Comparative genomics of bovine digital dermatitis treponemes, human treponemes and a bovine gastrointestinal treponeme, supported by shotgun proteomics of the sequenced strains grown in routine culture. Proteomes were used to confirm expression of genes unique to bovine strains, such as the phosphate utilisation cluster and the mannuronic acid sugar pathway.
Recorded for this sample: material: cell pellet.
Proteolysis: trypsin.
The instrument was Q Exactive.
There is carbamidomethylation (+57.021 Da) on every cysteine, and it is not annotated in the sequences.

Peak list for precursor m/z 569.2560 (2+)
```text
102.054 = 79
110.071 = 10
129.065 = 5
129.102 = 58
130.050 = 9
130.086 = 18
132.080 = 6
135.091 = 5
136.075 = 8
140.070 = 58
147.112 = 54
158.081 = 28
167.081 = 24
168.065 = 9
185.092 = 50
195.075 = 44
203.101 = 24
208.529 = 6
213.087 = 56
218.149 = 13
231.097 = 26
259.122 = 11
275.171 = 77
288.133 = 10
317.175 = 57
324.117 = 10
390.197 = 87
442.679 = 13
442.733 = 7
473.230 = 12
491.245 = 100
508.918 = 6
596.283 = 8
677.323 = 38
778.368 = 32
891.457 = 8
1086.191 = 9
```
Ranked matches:
1) ETETWTN[Deamidated]GAK: very high
Chemical formula: C48H72N12O20; Theoretical neutral mass: 1136.4986 Da; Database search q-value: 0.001; Source protein: DUF5640 domain-containing protein (HMPREF9195_00540, A0AA87TFS2)
Assignments:
a1	102.054
GA internal	129.065
y1-H2O	129.102
y1-NH3	130.086
y1	147.112
a2	203.101
b2-H2O	213.087
y2	218.149
b2	231.097
y3	275.171
TW internal	288.133
y4	390.197
y5-H2O	473.230
y5	491.245
y6	677.323
y7	778.368